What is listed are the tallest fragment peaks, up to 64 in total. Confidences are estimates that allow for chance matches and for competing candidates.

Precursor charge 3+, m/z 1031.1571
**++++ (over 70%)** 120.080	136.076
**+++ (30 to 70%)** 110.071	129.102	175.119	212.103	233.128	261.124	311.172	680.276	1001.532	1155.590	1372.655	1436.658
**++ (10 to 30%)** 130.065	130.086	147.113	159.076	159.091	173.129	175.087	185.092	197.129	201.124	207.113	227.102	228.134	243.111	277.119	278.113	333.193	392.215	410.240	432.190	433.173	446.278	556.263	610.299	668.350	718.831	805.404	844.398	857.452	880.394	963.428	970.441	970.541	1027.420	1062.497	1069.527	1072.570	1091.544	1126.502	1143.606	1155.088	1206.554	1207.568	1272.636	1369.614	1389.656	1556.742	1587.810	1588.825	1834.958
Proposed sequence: VTFEYKSDVLGTTDVPNVVM[Oxidation]TVTDDDSK [probable]
Molecular formula: C133H211N31O51S
Explained intensity: 45%
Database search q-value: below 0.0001
Observed mass: 3090.449 Da
Order not fixed by the main ion series: V1-T2, E4-D8, L10-D14, P16-V18, T21-V22, T23-D25, D26-S27
Annotated peaks: y1 (147.113), y3++ (175.087), y6 (680.276), y8 (880.394), y9 (1027.420), y10 (1126.502), y13 (1436.658), y13++ (718.831), y25++ (1372.655), b2 (201.124), b8 (970.441), b9 (1069.527), b14 (1556.742), y1-H2O (129.102), y1-NH3 (130.086), y8-NH3++ (432.190), y9-CH4SO (963.428), y10-CH4SO (1062.497), y11-H2O (1207.568), a2 (173.129), internal VPN (311.172), internal VPNV (410.240), F immonium (120.080), Y immonium (136.076)

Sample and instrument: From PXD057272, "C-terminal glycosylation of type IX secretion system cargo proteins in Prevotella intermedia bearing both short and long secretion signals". The sample under study is from Prevotella intermedia ATCC 25611 = DSM 20706. Proteolysis was carried out with trypsin. Instrument of acquisition: Orbitrap Fusion Lumos.